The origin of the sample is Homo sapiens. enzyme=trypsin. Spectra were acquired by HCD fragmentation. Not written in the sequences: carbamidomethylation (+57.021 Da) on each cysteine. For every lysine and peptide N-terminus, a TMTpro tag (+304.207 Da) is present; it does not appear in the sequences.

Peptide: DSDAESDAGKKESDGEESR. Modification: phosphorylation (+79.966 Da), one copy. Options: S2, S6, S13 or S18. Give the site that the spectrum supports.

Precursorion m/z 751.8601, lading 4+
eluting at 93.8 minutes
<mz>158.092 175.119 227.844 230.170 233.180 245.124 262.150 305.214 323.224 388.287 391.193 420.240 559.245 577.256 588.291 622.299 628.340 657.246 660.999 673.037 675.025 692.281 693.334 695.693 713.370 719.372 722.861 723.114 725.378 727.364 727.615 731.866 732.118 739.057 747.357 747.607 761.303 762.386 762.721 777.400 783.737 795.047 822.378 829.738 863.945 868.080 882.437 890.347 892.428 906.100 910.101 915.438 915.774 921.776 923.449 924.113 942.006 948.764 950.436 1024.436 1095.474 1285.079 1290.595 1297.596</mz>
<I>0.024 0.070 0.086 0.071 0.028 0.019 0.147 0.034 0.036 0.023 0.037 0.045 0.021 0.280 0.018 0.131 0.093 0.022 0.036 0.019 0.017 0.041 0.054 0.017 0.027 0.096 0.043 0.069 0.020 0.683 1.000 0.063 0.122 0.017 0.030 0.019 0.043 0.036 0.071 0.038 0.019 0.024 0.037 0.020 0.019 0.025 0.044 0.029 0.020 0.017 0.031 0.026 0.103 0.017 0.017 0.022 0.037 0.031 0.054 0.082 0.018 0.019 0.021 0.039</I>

The location is S13: DSDAESDAGKKES(ph)DGEESR. y(2)+ at 262.150, y(5)+ at 577.256 and y(6)+ at 692.281: consistent with S13, not with S18. Modification at S13 explains y(12)+++ at 660.999, b(11)+++ at 673.037 and b(7)+ at 1024.436; modification at S6 does not. Checked against b(3)+ at 622.299, b(4)+ at 693.334 and b(7)+ at 1024.436: S13 fits, no fit for S2.

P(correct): 0.99
Peaks accounted for:
175.119  y(1)+
262.150  y(2)+
391.193  y(3)+
577.256  y(5)+
692.281  y(6)+
660.999  y(12)+++
795.047  y(16)+++
420.240  b(1)+
622.299  b(3)+
693.334  b(4)+
822.378  b(5)+
1024.436  b(7)+
1095.474  b(8)+
673.037  b(11)+++
158.092  y(1)-NH3+
245.124  y(2)-NH3+
559.245  y(5)-H2O+
761.303  y(7)-H3PO4+
890.347  y(8)-H3PO4+
942.006  y(12)-H3PO4++
727.364  p-H3PO4++++
747.357  p-H2O++++
747.607  p-NH3++++
305.214  intact tag
727.615  p-H3PO4++++ M+1